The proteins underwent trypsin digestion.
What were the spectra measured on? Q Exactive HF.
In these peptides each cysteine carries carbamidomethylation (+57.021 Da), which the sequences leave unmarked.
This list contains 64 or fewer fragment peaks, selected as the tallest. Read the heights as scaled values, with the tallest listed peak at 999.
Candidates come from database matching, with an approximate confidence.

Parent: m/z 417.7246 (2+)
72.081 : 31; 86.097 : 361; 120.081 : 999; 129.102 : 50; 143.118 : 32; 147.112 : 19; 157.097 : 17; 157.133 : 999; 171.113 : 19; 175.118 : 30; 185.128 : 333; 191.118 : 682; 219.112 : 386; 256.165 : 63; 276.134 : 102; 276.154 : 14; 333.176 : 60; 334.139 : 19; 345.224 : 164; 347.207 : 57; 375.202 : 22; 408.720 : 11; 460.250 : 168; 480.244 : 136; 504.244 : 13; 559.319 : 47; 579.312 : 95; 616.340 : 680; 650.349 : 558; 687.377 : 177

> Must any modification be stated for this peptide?
None.

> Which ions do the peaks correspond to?
immonium V at 72.081, immonium L/I at 86.097, immonium F at 120.081, int. GV-CO at 129.102, int. GI-CO at 143.118, int. GV at 157.097, int. GI at 171.113, y1 at 175.118, a2 at 191.118, b2 at 219.112, b3 at 276.134, y3 at 345.224, a4 at 347.207, b4 at 375.202, precursor-H2O^2 at 408.720, y4 at 460.250, y5 at 559.319, y6 at 616.340, y7 at 687.377

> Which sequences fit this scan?
- FAGVDGIR (high, 90%)
Further peaks fit a co-eluting peptide: AIAVFGEK/2 at m/z 417.74, with y1 at 147.112, b2 at 185.128, b3 at 256.165, y2 at 276.154, y3 at 333.176, y4 at 480.244, y5 at 579.312, y6 at 650.349